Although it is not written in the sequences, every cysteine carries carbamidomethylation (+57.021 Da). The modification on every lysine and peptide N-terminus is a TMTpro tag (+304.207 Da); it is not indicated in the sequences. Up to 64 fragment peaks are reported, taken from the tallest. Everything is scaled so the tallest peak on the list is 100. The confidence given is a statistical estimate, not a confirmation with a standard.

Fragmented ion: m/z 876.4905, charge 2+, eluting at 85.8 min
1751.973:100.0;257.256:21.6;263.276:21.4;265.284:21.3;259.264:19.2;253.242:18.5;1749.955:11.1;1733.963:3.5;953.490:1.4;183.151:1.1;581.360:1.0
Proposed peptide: GPINLSNGDEK
Estimated probability: 0.60
Ion assignments:
prec: 1751.973
y6: 953.490

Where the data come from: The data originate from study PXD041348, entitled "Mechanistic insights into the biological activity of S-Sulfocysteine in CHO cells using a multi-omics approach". This sample is of Cricetulus griseus origin. Experimental condition: run type: fraction series; strain: CHO-K1 GS; material: cells; extract: tryptic peptides, high pH reversed-phase fraction; fraction: fraction 3. The digestion used trypsin. For these measurements the instrument was timsTOF Pro.